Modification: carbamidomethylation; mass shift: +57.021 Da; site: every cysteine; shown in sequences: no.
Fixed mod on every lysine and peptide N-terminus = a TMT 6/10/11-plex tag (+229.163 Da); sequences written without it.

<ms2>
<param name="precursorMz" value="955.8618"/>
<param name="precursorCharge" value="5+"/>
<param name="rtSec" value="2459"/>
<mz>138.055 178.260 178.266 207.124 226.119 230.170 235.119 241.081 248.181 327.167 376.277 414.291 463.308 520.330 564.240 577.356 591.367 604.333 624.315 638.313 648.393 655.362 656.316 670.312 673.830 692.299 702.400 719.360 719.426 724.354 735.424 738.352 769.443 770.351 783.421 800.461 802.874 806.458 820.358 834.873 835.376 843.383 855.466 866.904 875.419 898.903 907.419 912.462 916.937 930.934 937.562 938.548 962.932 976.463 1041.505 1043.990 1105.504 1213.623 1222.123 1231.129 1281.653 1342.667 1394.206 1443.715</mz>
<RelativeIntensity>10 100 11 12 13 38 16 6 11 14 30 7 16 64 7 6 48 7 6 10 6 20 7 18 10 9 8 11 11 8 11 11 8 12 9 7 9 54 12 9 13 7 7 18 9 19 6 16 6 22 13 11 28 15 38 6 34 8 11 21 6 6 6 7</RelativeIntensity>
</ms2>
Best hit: M(+15.99)QVDQEEPHAEEQQPQTPAENKVESEEM(+15.99)ETSQAGSK
Certainty: good
Other contenders: none close
Modifications: oxidation on M1 and oxidation on M28 | Elemental formula: C188[13C]12H319N50[15N]3O77S2 | Error: +6.2 ppm | Bond coverage: 15 of 35 | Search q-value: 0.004 | Residues the ladder does not order: M1-V3, Q5-E6, P8-H9, A10-E11, P15-T30
Assigned peaks: 520.330 (y3) | 806.458 (y6) | 591.367 (y4) | 230.170 (cleaved tag) | 1041.505 (b7-CH4SO) | 1105.504 (b7) | 376.277 (y1) | 962.932 (b14(2+)) | 655.362 (b4-CH4SO) | 898.903 (b13(2+)) | 670.312 (b9(2+)) | 912.462 (b6-CH4SO) | 463.308 (y2) | 976.463 (b6) | 327.167 (PQT internal) | 835.376 (b12(2+)+i) | 770.351 (b11(2+)) | 719.426 (y5) | 719.360 (b4) | 834.873 (b12(2+)) | 692.299 (PHAEEQ internal) | 783.421 (b5-CH4SO) | 769.443 (PAENK internal) | 702.400 (y5-NH3) | 564.240 (PHAEE internal) | 604.333 (b3)

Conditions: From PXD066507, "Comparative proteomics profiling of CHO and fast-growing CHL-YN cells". The biological material was derived from Cricetulus griseus. The sample: tmt channels: CHO-K1-IgG cells, CHL-YN-IgG cells, lung tissue (triplicates); fraction: 24. Peptides were generated by digestion with trypsin. MS/MS on Orbitrap Fusion Lumos, fragmentation by HCD.